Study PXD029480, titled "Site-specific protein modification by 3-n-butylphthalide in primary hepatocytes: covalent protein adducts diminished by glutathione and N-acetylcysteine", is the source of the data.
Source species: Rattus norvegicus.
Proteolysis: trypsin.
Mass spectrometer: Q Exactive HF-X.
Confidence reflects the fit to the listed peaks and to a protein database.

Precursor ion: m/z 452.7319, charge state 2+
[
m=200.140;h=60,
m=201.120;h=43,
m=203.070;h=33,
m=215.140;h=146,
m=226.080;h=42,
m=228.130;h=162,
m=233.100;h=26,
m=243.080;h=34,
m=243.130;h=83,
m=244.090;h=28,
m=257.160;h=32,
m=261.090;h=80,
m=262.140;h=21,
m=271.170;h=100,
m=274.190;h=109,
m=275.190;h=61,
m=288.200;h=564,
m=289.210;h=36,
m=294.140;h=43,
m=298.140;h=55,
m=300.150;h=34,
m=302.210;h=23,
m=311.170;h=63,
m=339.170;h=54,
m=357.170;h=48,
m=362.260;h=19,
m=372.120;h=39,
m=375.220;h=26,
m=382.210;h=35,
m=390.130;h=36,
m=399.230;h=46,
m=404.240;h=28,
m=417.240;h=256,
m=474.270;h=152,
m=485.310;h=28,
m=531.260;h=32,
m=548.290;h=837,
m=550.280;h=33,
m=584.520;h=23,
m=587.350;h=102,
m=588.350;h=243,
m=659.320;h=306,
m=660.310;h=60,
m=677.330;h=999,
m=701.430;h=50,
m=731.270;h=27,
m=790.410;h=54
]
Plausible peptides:
  GGLEMELR - very high, 99%
Modifications: none | Intensity explained: 71% | Bond coverage: 5 of 7 | Protein match: Hypoxia up-regulated protein 1 (Hyou1, Q63617) | Residues: 271-278 | Taxon: Rattus norvegicus | Precursor neutral mass: 903.449 Da | Specificity: one end was not made by the enzyme | Stretches of unproven order: L7-R8
Assignments: 677.330 y5, 548.290 y4, 288.200 y2, 659.320 y5-H2O, 417.240 y3, 228.130 b3, 271.170 y2-NH3, 243.130 int(LE), 261.090 int(EM), 200.140 a3, 660.310 y5-NH3, 790.410 y6, 339.170 y5++, 357.170 b4, 399.230 y3-H2O, 372.120 int(EME-H2O), 390.130 int(EME), 243.080 int(EM-H2O), 531.260 y4-NH3